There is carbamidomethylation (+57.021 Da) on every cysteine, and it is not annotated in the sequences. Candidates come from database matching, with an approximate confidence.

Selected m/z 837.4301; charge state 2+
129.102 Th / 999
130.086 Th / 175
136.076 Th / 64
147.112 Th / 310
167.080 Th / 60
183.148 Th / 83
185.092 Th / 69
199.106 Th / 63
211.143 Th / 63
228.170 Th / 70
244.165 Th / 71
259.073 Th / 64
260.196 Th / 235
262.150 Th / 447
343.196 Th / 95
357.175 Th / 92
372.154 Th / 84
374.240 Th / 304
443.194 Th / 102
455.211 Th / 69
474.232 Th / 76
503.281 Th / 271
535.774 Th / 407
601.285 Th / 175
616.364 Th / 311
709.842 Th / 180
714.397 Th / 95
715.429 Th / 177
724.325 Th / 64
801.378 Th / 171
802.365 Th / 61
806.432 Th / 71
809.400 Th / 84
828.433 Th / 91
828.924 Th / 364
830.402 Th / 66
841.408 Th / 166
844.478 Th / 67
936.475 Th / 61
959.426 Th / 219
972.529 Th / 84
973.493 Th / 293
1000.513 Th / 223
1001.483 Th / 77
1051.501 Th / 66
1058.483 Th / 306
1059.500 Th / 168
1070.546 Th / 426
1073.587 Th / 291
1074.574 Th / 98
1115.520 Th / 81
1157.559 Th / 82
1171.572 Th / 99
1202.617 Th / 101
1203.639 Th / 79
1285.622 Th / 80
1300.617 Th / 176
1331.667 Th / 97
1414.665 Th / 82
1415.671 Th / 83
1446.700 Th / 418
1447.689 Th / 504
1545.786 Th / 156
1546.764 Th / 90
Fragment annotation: y1 at 147.11 | y2 at 260.20 | y3 at 374.24 | y4 at 503.28 | y5 at 616.36 | y6 at 715.43 | y7 at 844.48 | y8 at 972.53 | y9 at 1073.59 | y10 at 1202.62 | y11 at 1331.67 | y12 at 1446.70 | y13 at 1545.79 | b2 at 228.17 | b3 at 343.20 | b5 at 601.29 | b7 at 830.40 | b8 at 959.43 | b9 at 1058.48 | b10 at 1171.57 | b11 at 1300.62 | b12 at 1414.67 | y1-H2O at 129.10 | y1-NH3 at 130.09 | b2-NH3 at 211.14 | b4-NH3 at 455.21 | precursor-H2O 2+ at 828.43 | precursor-NH3 2+ at 828.92 | internal-QEV at 357.18 | b12 isotope at 1415.67
Peptide: KVDEETQEVLENLK
Confidence: 99%
Lower-ranked matches: -
Backbone bonds with an ion: 13 of 13
Precursor neutral mass: 1672.846 Da
Order not fixed by the main ion series: none

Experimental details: The sample under study is from Homo sapiens. The technique used to fragment the peptides was HCD.